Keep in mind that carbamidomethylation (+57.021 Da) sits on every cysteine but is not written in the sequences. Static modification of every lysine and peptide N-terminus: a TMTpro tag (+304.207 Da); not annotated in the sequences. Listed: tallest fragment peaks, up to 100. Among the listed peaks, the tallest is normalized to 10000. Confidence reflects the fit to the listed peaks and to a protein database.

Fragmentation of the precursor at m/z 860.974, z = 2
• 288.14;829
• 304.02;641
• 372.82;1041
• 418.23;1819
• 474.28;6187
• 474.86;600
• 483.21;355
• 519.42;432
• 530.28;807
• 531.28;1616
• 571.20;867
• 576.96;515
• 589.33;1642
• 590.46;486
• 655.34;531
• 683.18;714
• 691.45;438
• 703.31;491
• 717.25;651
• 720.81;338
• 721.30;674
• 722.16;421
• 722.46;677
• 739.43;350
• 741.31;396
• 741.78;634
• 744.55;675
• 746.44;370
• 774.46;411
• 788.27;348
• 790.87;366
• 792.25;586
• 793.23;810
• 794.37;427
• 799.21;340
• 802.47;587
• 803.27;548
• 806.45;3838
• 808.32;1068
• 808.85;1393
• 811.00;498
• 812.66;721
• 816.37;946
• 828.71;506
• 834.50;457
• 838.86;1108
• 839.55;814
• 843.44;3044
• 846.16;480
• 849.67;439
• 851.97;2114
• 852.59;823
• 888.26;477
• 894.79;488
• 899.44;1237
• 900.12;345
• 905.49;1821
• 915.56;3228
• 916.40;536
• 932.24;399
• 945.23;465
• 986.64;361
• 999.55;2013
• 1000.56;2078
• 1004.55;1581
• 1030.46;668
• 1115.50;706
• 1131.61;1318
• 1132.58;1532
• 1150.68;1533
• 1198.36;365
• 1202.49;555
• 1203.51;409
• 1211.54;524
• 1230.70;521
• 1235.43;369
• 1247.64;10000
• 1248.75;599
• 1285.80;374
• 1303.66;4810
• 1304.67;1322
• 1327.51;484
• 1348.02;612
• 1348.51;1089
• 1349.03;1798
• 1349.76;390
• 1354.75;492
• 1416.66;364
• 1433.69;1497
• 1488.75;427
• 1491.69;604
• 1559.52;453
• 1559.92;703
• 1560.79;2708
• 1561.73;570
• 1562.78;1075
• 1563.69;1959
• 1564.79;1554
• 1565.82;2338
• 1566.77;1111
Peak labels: 288.14 y2; 418.23 b1; 474.28 y4; 519.42 b2; 571.20 y5-H2O; 589.33 y5; 691.45 b4; 717.25 y6; 806.45 b5; 816.37 y7; 851.97 precursor-H2O^2+; 905.49 b6; 915.56 y8; 916.40 y8 isotope; 986.64 b7-H2O; 1004.55 b7; 1030.46 y9; 1115.50 b8-NH3; 1131.61 y10; 1132.58 b8; 1202.49 y11; 1203.51 y11 isotope; 1230.70 b9-NH3; 1247.64 b9; 1248.75 b9 isotope; 1303.66 y12; 1416.66 b11-NH3; 1433.69 b11
Peptide: LTATDVVQDGEIR (prob. 0.99)
Elemental formula: C67[13C]7H126N18[15N]2O26
Calculated monoisotopic mass: 1719.9328 Da
Bonds covered: 10 of 12
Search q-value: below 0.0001
Source protein: N-acetyltransferase domain-containing protein (KY5_0319, A0A291Q1F4)
Protein positions: 164-176
Measured neutral mass: 1719.933 Da
Residues the ladder does not order: G10-E11, I12-R13

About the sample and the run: The sample originates from Streptomyces formicae. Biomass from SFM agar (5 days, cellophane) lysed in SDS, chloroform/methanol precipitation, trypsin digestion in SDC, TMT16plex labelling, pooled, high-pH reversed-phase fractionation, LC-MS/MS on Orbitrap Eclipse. Conditions of this sample: material: whole-cell biomass; medium: SFM agar; time: 5 days growth. The protease here was trypsin. Instrument: Orbitrap Eclipse; fragmentation: CID. MS2 resolution: low (0.5 m/z tolerance).